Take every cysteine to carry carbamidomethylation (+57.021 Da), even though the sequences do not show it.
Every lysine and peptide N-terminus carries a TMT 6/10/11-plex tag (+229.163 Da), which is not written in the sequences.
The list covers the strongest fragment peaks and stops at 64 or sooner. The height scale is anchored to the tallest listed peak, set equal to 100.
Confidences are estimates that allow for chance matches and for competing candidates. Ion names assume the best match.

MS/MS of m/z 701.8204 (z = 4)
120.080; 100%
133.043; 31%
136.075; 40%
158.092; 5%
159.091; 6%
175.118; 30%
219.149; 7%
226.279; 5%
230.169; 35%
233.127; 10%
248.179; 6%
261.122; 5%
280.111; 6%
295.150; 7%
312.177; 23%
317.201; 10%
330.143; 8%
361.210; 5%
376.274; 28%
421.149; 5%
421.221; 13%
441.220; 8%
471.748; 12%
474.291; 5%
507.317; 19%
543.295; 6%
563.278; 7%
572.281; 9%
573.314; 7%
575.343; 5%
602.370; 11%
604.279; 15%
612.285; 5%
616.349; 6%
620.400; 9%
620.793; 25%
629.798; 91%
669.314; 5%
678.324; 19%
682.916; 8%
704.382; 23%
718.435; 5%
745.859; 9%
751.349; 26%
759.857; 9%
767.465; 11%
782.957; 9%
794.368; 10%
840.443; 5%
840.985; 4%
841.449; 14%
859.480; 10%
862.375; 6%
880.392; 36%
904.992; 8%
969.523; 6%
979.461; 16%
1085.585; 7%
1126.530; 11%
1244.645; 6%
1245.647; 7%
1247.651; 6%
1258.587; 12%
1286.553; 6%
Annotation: y1 175.12; y2 312.18; y3 441.22; y4 604.28; y5 751.35; y6 880.39; y7 979.46; y8 1126.53; y9 1286.55; b1 361.21; b2 474.29; b3 575.34; b4 704.38; b5 841.45; b5^2+ 421.22; b6^2+ 471.75; b8^2+ 572.28; b9 1258.59; b9^2+ 629.80; b10^2+ 678.32; b11^2+ 759.86; y1-NH3 158.09; y2-NH3 295.15; y6-H2O 862.38; b8-H2O^2+ 563.28; b9-H2O^2+ 620.79; b10-H2O^2+ 669.31; internal-PY-CO 233.13; internal-PY 261.12; internal-PYC 421.15; immonium F 120.08; immonium C(cam) 133.04; immonium Y 136.08; cleaved tag 230.17
Putative peptide: MITEHTSNDPYCFVEFYEHR (very strong)
PTMs: only the fixed ones | Monoisotopic mass: 2803.2573 Da | Error: -1.7 ppm | Protein match: Nucleolysin TIAR (TIAL1, Q01085) | Location: 40-59 | Protein's organism: Homo sapiens | Observed mass: 2803.252 Da | Residues whose order the peaks leave open: S7-N8

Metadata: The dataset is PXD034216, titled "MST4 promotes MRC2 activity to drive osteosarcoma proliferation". The sample was taken from Homo sapiens. Sample conditions: strain: SaOS-2; material: osteosarcoma cells; tmt mix: MST4 overexpression and empty vector control, three replicates each. Proteolysis was carried out with trypsin. Fragment spectra were generated by HCD and measured on Orbitrap Fusion.